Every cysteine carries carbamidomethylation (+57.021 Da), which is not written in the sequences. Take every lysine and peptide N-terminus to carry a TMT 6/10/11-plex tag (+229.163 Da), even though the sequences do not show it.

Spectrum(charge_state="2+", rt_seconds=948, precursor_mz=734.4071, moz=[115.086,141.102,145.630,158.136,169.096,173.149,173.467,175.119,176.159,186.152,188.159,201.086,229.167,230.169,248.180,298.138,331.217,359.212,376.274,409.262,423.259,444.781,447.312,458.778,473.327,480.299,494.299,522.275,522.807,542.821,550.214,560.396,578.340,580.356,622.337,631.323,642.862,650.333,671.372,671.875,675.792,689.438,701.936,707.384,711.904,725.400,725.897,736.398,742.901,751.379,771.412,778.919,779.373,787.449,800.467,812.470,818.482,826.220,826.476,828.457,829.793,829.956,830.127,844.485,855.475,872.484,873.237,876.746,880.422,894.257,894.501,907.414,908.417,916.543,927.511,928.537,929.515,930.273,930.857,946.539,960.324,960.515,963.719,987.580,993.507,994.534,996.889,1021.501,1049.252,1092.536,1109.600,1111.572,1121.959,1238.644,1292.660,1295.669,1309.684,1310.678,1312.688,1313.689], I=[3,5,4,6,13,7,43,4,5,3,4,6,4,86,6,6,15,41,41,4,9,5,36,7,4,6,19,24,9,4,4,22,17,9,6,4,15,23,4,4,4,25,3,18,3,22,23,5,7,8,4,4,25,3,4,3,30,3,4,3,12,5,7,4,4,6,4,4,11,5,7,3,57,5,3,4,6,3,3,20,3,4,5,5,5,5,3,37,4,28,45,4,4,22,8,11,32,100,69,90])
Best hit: EYQEEIAK
Confidence: secure, 99%
Modifications: only the fixed ones
Calculated monoisotopic mass: 1466.8023 Da
Precursor error: -1.8 ppm
Intensity explained: 46%
Bonds covered: 7 of 7
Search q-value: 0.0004
Protein's organism: Chaetomium thermophilum
Measured neutral mass: 1466.800 Da
Residues the ladder does not order: none
Labelled peaks:
  230.169 whole tag
  331.217 a1
  359.212 b1
  376.274 y1
  447.312 y2
  522.275 b2
  550.214 int(YQEE)
  560.396 y3
  622.337 a3
  650.333 b3
  689.438 y4
  725.400 precursor-H2O++
  725.897 precursor-NH3++
  751.379 a4
  779.373 b4
  800.467 y5-H2O
  818.482 y5
  880.422 a5
  908.417 b5
  929.515 y6-NH3
  946.539 y6
  993.507 a6
  1021.501 b6
  1092.536 b7
  1109.600 y7

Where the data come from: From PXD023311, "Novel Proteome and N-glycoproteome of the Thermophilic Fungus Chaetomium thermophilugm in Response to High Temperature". The sample derives from Thermochaetoides thermophila. Experimental condition: strain: CGMCC 3.17990; material: mycelium; medium: CCM medium; time: 3 days growth; temperature: 30, 50 and 55 °C mixed in one TMT set; fraction: 2. Proteins were digested with trypsin. MS/MS on Q Exactive Plus, fragmentation by HCD.